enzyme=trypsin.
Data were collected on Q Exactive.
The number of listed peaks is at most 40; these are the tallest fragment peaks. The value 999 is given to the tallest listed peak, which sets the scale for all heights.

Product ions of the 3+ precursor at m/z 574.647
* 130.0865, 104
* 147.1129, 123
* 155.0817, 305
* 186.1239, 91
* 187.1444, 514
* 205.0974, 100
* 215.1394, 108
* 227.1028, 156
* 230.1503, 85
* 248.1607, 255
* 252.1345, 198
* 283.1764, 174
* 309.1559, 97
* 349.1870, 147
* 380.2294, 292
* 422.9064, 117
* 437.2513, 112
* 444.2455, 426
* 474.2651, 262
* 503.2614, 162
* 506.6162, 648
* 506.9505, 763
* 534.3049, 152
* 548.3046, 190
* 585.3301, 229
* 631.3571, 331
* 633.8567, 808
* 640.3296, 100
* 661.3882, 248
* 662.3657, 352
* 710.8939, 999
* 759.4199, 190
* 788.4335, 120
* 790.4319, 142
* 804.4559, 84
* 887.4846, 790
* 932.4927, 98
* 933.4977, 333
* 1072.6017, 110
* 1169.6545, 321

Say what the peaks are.
147.1129 y1+ +K
248.1607 y2+ +T
548.3046 y5+ +SNV
661.3882 y6+ +I
790.4319 y7+ +E
887.4846 y8+ +P
444.2455 y8++
1072.6017 y10+ +GK
1169.6545 y11+ +P
585.3301 y11++
633.8567 y12++ +P
662.3657 y13++ +G
710.8939 y14++ +P
474.2651 y14+++
759.4199 y15++ +P
506.6162 y15+++
205.0974 b2+ +FG
932.4927 b10+
130.0865 y1-NH3+
230.1503 y2-H2O+
155.0817 internal GP
186.1239 internal GK
227.1028 internal PE
252.1345 internal GPP
283.1764 internal PGK
309.1559 internal GPPG
349.1870 internal PPGP
380.2294 internal PPGK
503.2614 internal PPGPPG
534.3049 internal PGPPGK
640.3296 internal PEISNV
506.9505 y15+++ isotope

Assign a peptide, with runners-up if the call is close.
FGPPGPPGKPEISNVTK
ID confidence: almost certain, 99%